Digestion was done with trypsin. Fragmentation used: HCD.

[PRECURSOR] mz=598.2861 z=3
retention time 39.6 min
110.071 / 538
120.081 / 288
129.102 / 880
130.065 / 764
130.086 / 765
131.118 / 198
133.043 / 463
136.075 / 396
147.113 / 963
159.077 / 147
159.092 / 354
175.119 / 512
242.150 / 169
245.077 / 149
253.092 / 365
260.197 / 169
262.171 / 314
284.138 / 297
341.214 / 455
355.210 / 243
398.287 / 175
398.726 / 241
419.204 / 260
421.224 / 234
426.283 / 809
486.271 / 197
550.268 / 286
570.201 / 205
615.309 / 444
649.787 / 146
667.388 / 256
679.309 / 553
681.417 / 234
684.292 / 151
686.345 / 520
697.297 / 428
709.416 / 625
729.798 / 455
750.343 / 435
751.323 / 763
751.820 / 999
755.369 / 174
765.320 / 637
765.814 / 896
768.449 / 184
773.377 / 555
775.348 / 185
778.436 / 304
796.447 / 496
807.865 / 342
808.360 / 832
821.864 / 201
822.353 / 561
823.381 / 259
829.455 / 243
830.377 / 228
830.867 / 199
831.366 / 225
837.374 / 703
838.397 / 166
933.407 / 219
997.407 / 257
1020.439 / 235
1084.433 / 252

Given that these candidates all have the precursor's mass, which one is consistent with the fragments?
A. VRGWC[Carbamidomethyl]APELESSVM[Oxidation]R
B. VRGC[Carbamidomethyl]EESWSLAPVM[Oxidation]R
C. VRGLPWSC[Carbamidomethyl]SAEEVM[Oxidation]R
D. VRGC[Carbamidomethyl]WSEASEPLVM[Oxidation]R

C. Totals of matched b and y ions: 3 for A, 2 for B, 15 for C and 2 for D.

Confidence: 99%
Annotated peaks:
120.081,b2-17^2
133.043,C(cam) immonium
159.092,W immonium
175.119,y1
262.171,b5^2
355.210,b6^2
398.287,a4
398.726,b7^2
421.224,y3
426.283,b4
486.271,y4-64
550.268,y4
615.309,y5-64
679.309,y5
681.417,a6
684.292,y11^2
686.345,y6-64
709.416,b6
750.343,y6
768.449,a7
773.377,y7-64
778.436,b7-18
796.447,b7
837.374,y7
838.397,y14-18^2
933.407,y8-64
997.407,y8
1020.439,y9-64
1084.433,y9